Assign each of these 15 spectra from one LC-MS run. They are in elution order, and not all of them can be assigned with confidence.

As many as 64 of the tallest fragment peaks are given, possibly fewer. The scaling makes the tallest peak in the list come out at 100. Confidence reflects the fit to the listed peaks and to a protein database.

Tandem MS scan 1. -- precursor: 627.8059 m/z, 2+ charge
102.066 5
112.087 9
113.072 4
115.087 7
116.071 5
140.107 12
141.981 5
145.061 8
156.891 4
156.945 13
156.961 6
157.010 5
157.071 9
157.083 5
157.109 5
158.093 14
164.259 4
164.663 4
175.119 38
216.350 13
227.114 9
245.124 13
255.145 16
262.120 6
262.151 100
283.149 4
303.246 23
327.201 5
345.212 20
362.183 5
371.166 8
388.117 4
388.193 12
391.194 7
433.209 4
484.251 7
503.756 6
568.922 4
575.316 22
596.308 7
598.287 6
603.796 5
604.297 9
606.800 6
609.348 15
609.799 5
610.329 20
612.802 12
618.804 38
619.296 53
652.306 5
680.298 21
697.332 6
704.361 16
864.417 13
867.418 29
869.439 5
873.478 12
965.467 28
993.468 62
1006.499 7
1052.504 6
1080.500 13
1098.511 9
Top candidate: SGSRYEK[+56.0262]ESR, 90%
Assigned peaks:
ion	m/z
y2	262.151
b8	993.468
prec-NH3 2+	619.296
y1	175.119
prec-H2O 2+	618.804
y6	867.418
a8	965.467
y4	575.316
b6	680.298
y5	704.361
y1-NH3	158.093
b7	864.417
b9	1080.500
y2-NH3	245.124
b4	388.193
imm(R-NH3)	112.087
b4-NH3	371.166
b2	145.061
y7-NH3	1006.499
y3	391.194
y7-NH3 2+	503.756
a9	1052.504
y1-H2O	157.109
a6	652.306

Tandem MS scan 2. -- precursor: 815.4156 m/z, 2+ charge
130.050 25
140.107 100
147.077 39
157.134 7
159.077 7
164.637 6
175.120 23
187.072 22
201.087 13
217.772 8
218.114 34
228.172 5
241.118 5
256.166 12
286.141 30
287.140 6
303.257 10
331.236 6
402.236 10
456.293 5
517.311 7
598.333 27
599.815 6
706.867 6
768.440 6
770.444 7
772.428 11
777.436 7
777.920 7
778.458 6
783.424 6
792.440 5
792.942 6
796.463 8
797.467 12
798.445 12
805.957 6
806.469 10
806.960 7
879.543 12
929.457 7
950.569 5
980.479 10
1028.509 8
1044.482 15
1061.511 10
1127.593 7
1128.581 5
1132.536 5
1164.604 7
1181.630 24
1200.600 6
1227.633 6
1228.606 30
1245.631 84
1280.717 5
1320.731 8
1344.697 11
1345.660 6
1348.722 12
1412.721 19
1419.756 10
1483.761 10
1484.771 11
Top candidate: DAVVGRPSM[+15.9949]DK[+56.0262]K[+56.0262]AQ, 90%
Assigned peaks:
ion	m/z
y10	1245.631
y1	147.077
y2	218.114
b3	286.141
b11	1228.606
b6	598.333
y1-NH3	130.050
y10-CH4SO	1181.630
b2	187.072
b12	1412.721
b10	1044.482
y2-NH3	201.087
internal K[+56.0262]A	256.166
b12-CH4SO	1348.722
b13 M+1	1484.771
y11	1344.697
y3	402.236
b10-CH4SO	980.479
b13-CH4SO	1419.756
b13	1483.761
a2	159.077
b11-CH4SO	1164.604
b9	929.457
prec-CH4SO 2+	783.424
a11	1200.600
b12 2+	706.867
internal K[+56.0262]A-CO	228.172

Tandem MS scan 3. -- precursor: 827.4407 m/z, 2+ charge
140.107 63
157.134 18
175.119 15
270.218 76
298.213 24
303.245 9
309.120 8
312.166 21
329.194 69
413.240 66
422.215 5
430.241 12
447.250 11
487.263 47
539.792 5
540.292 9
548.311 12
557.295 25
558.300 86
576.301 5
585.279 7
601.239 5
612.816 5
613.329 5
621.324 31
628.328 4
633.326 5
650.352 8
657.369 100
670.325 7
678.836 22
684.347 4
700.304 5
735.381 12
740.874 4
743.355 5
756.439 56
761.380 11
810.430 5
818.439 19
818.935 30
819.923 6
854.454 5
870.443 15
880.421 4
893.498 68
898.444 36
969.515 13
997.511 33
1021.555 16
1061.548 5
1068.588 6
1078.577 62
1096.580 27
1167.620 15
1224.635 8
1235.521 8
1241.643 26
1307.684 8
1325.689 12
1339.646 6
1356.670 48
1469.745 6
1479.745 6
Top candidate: [+56.0262]-KLDYGQHVVAGTPGR, 75%; alternatively K[+56.0262]LDYGQHVVAGTPGR, 10%
Assigned peaks for the leading candidate:
ion	m/z
y7	657.369
y6	558.300
a2	270.218
y3	329.194
y9	893.498
b3	413.240
y11	1078.577
y8	756.439
y13	1356.670
y5	487.263
b7	898.444
b8	997.511
y12 2+	621.324
prec-H2O 2+ M+1	818.935
b9	1096.580
y12	1241.643
b2	298.213
y13 2+	678.836
y3-NH3	312.166
prec-H2O 2+	818.439
a1	157.134
y10	1021.555
a7	870.443
y1	175.119
b10	1167.620
a8	969.515
y4	430.241
b12	1325.689
a4	548.311
y14 2+	735.381
y9 2+	447.250
b6	761.380
y6-H2O	540.292
b11	1224.635
b12-H2O	1307.684
y13-NH3 2+	670.325
y14	1469.745
y13-NH3	1339.646
a9	1068.588
b4	576.301
internal GQHV	422.215
y11-NH3	1061.548
b5	633.326
y11 2+	539.792

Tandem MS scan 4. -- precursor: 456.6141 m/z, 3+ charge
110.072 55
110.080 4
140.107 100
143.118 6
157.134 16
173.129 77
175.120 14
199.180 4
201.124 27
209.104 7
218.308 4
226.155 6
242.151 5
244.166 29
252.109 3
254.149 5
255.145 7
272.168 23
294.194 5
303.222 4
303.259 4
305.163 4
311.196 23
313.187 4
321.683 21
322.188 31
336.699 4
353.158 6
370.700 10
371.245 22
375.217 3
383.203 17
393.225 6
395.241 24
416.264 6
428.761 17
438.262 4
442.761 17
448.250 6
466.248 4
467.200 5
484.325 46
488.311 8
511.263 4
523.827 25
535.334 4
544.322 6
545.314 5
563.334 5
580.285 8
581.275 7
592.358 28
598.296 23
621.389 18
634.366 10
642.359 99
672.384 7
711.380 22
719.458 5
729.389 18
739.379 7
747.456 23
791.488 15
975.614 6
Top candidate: K[+56.0262]HAK[+56.0262]GLHIVPR, 85%; alternatively another sequence or form, 15%
Assigned peaks:
ion	m/z
imm(H)	110.072
y4	484.325
b2	322.188
y10 2+	592.358
y9 2+	523.827
y10 3+	395.241
y2	272.168
y5 2+	311.196
b6	747.456
y3	371.245
y5	621.389
b7 2+	442.761
a1	157.134
y7	791.488
y1	175.120
b5	634.366
y8 2+	488.311
y2-NH3	255.145
b3	393.225
y8	975.614
a6	719.458
a2	294.194
internal AK[+56.0262]G	313.187
b2-NH3	305.163
b3-H2O	375.217

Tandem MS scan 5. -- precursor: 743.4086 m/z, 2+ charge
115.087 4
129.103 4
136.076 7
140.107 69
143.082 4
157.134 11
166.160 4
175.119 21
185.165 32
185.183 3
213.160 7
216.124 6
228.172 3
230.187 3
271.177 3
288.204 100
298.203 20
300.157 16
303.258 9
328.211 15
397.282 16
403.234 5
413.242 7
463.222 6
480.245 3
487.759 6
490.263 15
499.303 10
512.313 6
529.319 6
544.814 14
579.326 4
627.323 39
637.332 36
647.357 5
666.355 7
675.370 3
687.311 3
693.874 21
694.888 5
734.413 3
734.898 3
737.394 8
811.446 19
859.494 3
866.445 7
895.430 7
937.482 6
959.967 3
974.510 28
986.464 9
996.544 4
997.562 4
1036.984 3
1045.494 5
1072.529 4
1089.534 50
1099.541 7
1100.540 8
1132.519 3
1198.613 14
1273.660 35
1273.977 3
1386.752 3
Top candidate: VLK[+56.0262]DYK[+56.0262]HSDLR, 90%
Assigned peaks:
ion	m/z
y2	288.204
y8	1089.534
y5	627.323
y9 2+	637.332
y9	1273.660
a2	185.165
y7	974.510
y1	175.119
y10 2+	693.874
y6	811.446
internal K[+56.0262]D	300.157
b3	397.282
y4	490.263
b9	1198.613
internal LK[+56.0262]D	413.242
b2	213.160
imm(Y)	136.076
b4	512.313
internal K[+56.0262]DY	463.222
y7 2+	487.759
y3	403.234
y2-NH3	271.177
prec-NH3 2+	734.898
b6	859.494
y10	1386.752
b5	675.370

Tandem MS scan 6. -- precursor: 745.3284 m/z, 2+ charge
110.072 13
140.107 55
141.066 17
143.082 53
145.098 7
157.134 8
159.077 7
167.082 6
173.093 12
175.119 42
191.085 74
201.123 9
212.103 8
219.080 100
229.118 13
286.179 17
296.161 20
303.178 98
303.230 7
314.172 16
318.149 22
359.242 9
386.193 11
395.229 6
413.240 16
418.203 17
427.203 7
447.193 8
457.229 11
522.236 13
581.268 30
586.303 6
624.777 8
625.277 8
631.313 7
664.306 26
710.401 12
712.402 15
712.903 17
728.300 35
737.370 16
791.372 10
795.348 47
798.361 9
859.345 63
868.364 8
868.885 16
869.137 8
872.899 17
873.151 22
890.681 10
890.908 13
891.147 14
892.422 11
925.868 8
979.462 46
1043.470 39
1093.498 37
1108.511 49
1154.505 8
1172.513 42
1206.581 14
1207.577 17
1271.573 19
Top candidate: SMVEK[+56.0262]MM[+15.9949]YDQR, 85%; alternatively another sequence or form, 15%
Assigned peaks:
ion	m/z
b2	219.080
y2	303.178
a2	191.085
y6	859.345
y8-CH4SO	1108.511
y6-CH4SO	795.348
y7-CH4SO	979.462
y1	175.119
y8	1172.513
y7	1043.470
y5	728.300
y4	581.268
y5-CH4SO	664.306
b3	318.149
internal EK[+56.0262]-H2O	296.161
y9	1271.573
internal EK[+56.0262]-CO	286.179
y9-CH4SO	1207.577
y3	418.203
internal EK[+56.0262]	314.172
internal VEK[+56.0262]	413.240
internal VE	229.118
y7 2+	522.236
internal VE-CO	201.123
b4	447.193
y8-H2O	1154.505
b5	631.313
internal VEK[+56.0262]-H2O	395.229

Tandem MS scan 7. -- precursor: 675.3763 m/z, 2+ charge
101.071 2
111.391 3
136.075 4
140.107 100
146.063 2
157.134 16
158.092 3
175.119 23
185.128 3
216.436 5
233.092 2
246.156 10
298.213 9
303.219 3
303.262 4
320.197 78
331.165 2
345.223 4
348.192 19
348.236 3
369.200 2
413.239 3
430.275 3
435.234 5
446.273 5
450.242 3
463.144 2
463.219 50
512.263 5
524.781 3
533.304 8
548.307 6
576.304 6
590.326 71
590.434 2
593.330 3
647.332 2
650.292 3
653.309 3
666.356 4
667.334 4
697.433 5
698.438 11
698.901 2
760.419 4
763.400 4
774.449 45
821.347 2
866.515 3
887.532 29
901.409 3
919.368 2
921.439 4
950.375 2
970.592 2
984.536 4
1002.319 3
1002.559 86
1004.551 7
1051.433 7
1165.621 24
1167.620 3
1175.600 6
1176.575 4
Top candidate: K[+56.0262]YDLK[+56.0262]GSTVAR, 90%
Assigned peaks:
ion	m/z
y9	1002.559
a2	320.197
y6	590.326
b3	463.219
y7	774.449
y8	887.532
y10	1165.621
y1	175.119
b2	348.192
a1	157.134
y2	246.156
internal LK[+56.0262]	298.213
y5	533.304
a4	548.307
b4	576.304
y4	446.273
imm(Y)	136.075
y3	345.223
b5	760.419
internal DLK[+56.0262]	413.239
y1-NH3	158.092
b2-NH3	331.165

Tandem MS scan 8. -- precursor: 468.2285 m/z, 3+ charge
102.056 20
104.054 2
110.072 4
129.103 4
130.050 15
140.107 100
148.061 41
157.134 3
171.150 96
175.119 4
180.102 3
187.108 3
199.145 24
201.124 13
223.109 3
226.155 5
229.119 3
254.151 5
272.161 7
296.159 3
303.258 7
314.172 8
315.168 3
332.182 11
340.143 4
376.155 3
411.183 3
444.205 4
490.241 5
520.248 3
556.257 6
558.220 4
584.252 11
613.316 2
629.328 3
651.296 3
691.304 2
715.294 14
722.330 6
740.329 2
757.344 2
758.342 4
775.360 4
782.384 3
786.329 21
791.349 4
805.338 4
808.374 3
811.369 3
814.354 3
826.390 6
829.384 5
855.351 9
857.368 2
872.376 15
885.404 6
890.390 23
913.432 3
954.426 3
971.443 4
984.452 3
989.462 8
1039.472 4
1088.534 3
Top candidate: VVDLM[+15.9949]AHMASK[+56.0262]E, 90%
Assigned peaks:
ion	m/z
a2	171.150
y1	148.061
b2	199.145
imm(E)	102.056
y1-H2O	130.050
y2	332.182
b3	314.172
y7	829.384
y4	490.241
y6	758.342
imm(H)	110.072
internal AHM	340.143
internal AHMA	411.183
internal DLM[+15.9949]	376.155
b7	782.384
b8	913.432
y7-H2O	811.369
b3-H2O	296.159
b9	984.452
y6-H2O	740.329
imm(M)	104.054

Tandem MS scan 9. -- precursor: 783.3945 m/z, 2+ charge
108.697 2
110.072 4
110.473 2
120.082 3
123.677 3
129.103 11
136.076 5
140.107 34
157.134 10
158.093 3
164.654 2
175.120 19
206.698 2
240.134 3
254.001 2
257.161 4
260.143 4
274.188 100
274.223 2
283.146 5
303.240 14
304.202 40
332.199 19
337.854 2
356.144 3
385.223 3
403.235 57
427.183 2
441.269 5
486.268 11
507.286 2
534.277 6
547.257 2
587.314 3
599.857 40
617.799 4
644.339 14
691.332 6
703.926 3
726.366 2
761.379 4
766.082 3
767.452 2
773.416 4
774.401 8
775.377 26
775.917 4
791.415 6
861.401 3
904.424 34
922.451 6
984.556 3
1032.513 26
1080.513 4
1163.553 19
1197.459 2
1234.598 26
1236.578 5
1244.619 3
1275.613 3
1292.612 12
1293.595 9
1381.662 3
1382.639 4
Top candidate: K[+56.0262]FAMKEMGTPDVR, 85%; alternatively another sequence or form, 15%
Assigned peaks:
ion	m/z
y2	274.188
b3	403.235
a2	304.202
y8	904.424
y7	775.377
y11	1234.598
y9	1032.513
y10	1163.553
b2	332.199
y1	175.120
y6	644.339
b11	1292.612
y4	486.268
a1	157.134
prec-H2O 2+	774.401
y12 2+	691.332
b7	922.451
b4	534.277
b6	791.415
b9	1080.513
y2-NH3	257.161
y11 2+	617.799
b6-H2O	773.416
internal MK	260.143
y12	1381.662
imm(F)	120.082
y1-NH3	158.093
b3-H2O	385.223
y5	587.314

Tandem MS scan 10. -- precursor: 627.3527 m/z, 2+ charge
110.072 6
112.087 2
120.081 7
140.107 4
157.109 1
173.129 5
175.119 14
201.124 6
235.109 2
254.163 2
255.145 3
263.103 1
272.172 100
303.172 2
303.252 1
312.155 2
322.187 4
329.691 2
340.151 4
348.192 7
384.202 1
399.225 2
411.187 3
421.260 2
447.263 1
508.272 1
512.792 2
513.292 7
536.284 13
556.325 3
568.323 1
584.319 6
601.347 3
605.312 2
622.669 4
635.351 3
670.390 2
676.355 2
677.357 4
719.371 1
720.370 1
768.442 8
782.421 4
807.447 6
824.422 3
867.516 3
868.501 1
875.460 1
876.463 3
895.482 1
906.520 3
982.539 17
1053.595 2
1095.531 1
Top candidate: SLFVHK[+56.0262]VDPR, 90%
Assigned peaks:
ion	m/z
y2	272.172
b8	982.539
y1	175.119
internal HK[+56.0262]VD	536.284
b6	768.442
imm(F)	120.081
b3	348.192
y6	807.447
b2	201.124
imm(H)	110.072
b5	584.319
a2	173.129
internal HK[+56.0262]	322.187
y2-NH3	255.145
a5	556.325
y7	906.520
b7	867.516
y5	670.390
y2-H2O	254.163
imm(R-NH3)	112.087
internal VHK[+56.0262]	421.260
internal VDP	312.155
internal K[+56.0262]VD	399.225
y8	1053.595
internal FVH	384.202
y1-H2O	157.109
internal FVHK[+56.0262]	568.323
b4	447.263

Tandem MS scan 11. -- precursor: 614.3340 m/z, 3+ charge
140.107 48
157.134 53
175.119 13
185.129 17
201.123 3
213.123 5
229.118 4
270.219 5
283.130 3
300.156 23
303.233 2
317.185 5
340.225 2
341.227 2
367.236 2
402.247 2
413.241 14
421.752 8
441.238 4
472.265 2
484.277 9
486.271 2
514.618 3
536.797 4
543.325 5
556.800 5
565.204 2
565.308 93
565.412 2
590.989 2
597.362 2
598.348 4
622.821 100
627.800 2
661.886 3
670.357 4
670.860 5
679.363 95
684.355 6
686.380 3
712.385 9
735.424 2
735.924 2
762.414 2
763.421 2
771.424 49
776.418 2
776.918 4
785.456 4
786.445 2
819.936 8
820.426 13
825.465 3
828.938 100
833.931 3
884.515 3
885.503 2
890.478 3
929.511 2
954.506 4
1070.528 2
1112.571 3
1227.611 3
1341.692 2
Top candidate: ALDK[+56.0262]LDGTEINGRNIR, 90%
Assigned peaks:
ion	m/z
y14 2+	828.938
y11 2+	622.821
y12 2+	679.363
y10 2+	565.308
a2	157.134
y13 2+	771.424
b3	300.156
b2	185.129
y7-NH3 2+	413.241
y1	175.119
y14-NH3 2+	820.426
b4	484.277
b6	712.385
y14-H2O 2+	819.936
y7 2+	421.752
y12-H2O 2+ M+1	670.860
b10 2+	556.800
y9 2+	536.797
y12-H2O 2+	670.357
internal LD	229.118
y5-NH3	598.348
y8-NH3	954.506
y11-NH3	1227.611
internal LD-CO	201.123
y7-NH3	825.465
y13 3+	514.618
y8 2+	486.271
y3	402.247
b5	597.362
y13-H2O 2+	762.414

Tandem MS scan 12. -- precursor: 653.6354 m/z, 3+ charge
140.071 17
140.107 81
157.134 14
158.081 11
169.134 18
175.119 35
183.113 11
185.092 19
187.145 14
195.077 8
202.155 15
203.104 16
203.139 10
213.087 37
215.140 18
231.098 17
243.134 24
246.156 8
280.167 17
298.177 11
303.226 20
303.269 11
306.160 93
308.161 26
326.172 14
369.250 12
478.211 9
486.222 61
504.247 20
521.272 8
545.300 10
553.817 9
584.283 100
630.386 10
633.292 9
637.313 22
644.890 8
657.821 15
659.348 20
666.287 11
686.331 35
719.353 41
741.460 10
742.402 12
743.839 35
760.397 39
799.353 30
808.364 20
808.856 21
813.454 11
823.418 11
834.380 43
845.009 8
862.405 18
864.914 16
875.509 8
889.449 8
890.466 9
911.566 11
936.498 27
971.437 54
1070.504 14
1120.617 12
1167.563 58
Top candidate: ETLEDGFPVHDGK[+56.0262]GDMR, 80%; alternatively another sequence or form, 20%
Assigned peaks:
ion	m/z
y10 2+	584.283
y2	306.160
y8 2+	486.222
y10	1167.563
y8	971.437
y7	834.380
y6	719.353
b2-H2O	213.087
y12 2+	686.331
y13 2+	743.839
y1	175.119
y14-H2O 2+	799.353
internal LE	243.134
y14 2+	808.364
internal TL	215.140
b2	231.098
a2	203.104
y15 2+	864.914
y11 2+	657.821
y9	1070.504
internal TL-CO	187.145
b3-H2O	326.172
y4	478.211

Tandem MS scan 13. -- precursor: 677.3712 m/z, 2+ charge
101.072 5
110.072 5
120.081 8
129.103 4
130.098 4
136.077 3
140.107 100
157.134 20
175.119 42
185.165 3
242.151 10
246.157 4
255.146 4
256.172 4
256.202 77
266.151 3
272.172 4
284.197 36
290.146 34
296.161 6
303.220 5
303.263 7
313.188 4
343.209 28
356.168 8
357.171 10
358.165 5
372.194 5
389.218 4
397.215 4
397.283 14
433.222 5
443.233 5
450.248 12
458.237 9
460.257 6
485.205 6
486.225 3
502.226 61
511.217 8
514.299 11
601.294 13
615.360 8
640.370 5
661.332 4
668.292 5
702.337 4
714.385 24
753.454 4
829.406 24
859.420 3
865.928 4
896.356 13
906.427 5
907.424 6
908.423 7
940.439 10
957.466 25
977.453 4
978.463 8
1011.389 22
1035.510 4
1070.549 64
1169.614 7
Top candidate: K[+56.0262]VLQDLVPDDR, 90%
Assigned peaks:
ion	m/z
a2	256.202
y9	1070.549
y4	502.226
y1	175.119
b2	284.197
y2	290.146
y8	957.466
y7	829.406
y6	714.385
a1	157.134
b3	397.283
y5	601.294
internal LQ	242.151
y8-NH3	940.439
y10	1169.614
y4-NH3	485.205
imm(Q)	101.072
b5	640.370
b6	753.454

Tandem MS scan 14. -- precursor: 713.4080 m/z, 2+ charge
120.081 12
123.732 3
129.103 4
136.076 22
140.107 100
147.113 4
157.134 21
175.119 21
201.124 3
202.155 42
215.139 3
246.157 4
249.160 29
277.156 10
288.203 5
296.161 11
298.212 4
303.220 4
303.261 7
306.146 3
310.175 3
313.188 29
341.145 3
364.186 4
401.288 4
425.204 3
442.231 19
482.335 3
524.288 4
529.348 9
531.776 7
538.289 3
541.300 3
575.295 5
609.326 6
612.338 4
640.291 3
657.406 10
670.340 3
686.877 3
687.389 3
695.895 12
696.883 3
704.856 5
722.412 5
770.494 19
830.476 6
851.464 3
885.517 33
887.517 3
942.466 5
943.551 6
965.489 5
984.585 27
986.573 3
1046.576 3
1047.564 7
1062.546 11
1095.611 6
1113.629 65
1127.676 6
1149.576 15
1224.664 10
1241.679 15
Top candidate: K[+56.0262]QEVDLQQLIR, 90%
Assigned peaks:
ion	m/z
y9	1113.629
y7	885.517
b2	313.188
y8	984.585
y1	175.119
a1	157.134
y6	770.494
b3	442.231
y10	1241.679
b2-NH3	296.161
y10-NH3	1224.664
y5	657.406
y4	529.348
y9-H2O	1095.611
y2	288.203
y3	401.288
y10-H2O 2+	612.338
b4	541.300
b3-NH3	425.204

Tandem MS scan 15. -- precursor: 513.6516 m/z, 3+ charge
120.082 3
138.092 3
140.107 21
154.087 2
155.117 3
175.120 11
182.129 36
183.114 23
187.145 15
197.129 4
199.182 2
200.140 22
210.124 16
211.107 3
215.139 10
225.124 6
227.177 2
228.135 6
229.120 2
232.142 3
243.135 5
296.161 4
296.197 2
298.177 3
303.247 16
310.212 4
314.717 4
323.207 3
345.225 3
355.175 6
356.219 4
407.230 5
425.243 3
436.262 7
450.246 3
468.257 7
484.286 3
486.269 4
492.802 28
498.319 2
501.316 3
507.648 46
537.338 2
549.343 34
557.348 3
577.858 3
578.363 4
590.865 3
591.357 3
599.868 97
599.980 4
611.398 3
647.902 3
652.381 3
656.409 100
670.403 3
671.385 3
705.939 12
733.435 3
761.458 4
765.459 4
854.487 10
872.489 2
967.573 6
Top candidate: QVITLLNELK[+56.0262]RR, 90%
Assigned peaks:
ion	m/z
y10 2+	656.409
y9 2+	599.868
prec-H2O 3+	507.648
y8 2+	549.343
y7 2+	492.802
a2	200.140
b2-H2O	210.124
internal IT-CO	187.145
y11 2+	705.939
y1	175.120
internal IT	215.139
y6-NH3	854.487
y6 2+	436.262
b2	228.135
internal EL-H2O	225.124
y7-NH3	967.573
internal EL	243.135
b7-NH3	765.459
y4 2+	314.717
internal IT-H2O	197.129
y10-NH3 2+	647.902
b4-NH3	425.243
y4-NH3	611.398
y9-H2O 2+	590.865
y9-NH3 2+	591.357
b3-H2O	323.207
y7-NH3 2+	484.286
b2-NH3	211.107
internal LL	227.177
b5-H2O	537.338
internal LL-CO	199.182
y3-NH3	498.319

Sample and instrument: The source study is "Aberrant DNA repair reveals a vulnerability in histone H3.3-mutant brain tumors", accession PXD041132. Biological source: Homo sapiens. Conditions of this sample: strain: U2OS; material: cells (histone gel bands from total extract). Proteins were proteolysed with trypsin. Which instrument and fragmentation? Q Exactive HF and HCD.